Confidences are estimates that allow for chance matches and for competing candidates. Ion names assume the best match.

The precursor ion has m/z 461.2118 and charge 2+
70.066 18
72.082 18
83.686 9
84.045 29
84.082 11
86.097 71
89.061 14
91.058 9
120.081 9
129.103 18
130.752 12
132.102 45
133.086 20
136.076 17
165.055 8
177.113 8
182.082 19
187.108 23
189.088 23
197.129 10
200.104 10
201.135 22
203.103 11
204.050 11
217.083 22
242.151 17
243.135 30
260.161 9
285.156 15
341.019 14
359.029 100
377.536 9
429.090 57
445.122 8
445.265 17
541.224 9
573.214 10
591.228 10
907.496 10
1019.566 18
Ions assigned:
84.045 Imm-E-H2O
86.097 Imm-L/I
132.102 y1
189.088 a2
217.083 b2
242.151 y2-H2O
243.135 y2-NH3
260.161 y2
573.214 b6-H2O
591.228 b6
Sequence: SESSEAAQL - firm, 99%
Mods: none
Explained intensity: 33%
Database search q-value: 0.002
Source protein: Wings apart-like protein homolog (WAPL, Q7Z5K2)
Taxon: Homo sapiens
Neutral mass: 920.409 Da

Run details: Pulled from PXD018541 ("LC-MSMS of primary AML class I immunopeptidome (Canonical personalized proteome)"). Organism: Homo sapiens. Enzyme: none (no digestion step). Data were collected on Q Exactive HF.